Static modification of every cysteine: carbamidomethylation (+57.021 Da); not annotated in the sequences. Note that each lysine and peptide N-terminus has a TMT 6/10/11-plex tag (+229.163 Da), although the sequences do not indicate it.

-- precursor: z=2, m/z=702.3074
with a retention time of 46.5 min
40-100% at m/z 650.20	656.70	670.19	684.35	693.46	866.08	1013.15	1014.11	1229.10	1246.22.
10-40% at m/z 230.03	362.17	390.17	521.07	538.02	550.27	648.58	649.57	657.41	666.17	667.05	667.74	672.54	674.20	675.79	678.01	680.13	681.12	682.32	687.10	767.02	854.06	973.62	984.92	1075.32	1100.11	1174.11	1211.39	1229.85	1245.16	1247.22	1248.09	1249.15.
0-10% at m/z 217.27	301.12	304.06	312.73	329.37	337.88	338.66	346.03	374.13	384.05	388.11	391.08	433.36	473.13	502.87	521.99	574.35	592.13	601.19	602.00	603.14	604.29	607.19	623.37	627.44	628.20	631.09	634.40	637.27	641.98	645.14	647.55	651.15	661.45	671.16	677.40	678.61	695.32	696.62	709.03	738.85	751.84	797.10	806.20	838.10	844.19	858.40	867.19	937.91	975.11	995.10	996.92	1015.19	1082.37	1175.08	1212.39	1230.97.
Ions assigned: 304.06 (y2), 390.17 (b1 or y6-H2O++), 521.07 (y4-NH3), 538.02 (y4), 607.19 (b3), 693.46 (p-H2O++), 767.02 (b4), 797.10 (y6), 854.06 (y7), 866.08 (b5), 867.19 (b5 isotope), 995.10 (b6-H2O), 1013.15 (b6), 1100.11 (b7), 1211.39 (b8-H2O), 1212.39 (b8-H2O isotope), 1229.10 (b8)
Candidates, best first:
  CCGCVFSER | 99%
Mods: only the fixed ones
Elemental formula: C53[13C]4H91N16[15N]O18S3
Matched intensity: 28%
Bond coverage: 7 of 8
Source protein: Replication termination factor 2 (Rtf2, Q99K95)
Location: 139-147
Organism: Mus musculus
Measured neutral mass: 1402.600 Da
Residues the ladder does not order: C1-C2

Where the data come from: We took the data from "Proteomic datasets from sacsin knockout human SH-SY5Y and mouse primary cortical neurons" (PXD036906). The sample is from Mus musculus. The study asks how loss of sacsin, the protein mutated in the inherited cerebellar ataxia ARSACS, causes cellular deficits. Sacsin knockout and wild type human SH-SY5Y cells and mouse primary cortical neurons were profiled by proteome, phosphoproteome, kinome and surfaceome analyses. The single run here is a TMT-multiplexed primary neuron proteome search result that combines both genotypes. The proteins underwent trypsin digestion. Fragmentation was done with CID. Fragment tolerance: 0.5 m/z.